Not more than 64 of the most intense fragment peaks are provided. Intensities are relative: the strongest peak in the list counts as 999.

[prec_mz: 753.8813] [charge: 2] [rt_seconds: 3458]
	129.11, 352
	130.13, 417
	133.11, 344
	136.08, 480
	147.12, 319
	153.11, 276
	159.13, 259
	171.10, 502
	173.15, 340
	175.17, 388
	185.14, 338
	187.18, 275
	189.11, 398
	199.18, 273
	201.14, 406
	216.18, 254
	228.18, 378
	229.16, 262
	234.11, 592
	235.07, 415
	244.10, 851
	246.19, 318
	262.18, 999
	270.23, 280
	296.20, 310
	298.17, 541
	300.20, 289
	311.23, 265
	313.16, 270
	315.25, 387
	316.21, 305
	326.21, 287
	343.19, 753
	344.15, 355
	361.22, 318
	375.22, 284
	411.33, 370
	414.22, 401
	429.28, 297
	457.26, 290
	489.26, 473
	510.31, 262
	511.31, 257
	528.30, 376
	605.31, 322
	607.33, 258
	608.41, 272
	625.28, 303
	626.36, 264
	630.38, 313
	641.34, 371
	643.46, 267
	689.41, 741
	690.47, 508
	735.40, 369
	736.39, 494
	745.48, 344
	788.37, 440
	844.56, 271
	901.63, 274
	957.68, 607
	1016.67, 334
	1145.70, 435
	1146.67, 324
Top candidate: SM(ox)ESVLVDALAEAR
Conf.: very likely, 90%
Alternative assignments: C(cam)TVEDLVSLNIDK isolated at M+1 (long shot, 5%)
Chemical formula: C62H107N17O24S; Mass error: +5.6 ppm; Bond coverage: 7 of 13; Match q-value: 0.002; From protein: Aldehyde dehydrogenase (Tb06.5F5.780, Q583M9); Organism: Trypanosoma brucei; Precursor neutral mass: 1505.748 Da
Interpreted peaks (best match): 175.17: y_1, 228.18: y_2-H2O, 246.19: y_2, 375.22: y_3, 429.28: y_4-NH3, 630.38: y_6, 745.48: y_7, 844.56: y_8, 957.68: y_9

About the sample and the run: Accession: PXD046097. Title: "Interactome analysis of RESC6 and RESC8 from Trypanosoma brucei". Sample source (organism): Trypanosoma brucei. Conditions of this sample: strain: procyclic form 29-13; material: mitochondrial extract; extract: streptavidin pulldown of biotinylated proteins; genotype: RESC8-TurboID, RESC14 RNAi. Cleaved with trypsin. Which instrument and fragmentation? Orbitrap Fusion Lumos and HCD. Fragments were measured at unit resolution, so match them within 0.5 m/z.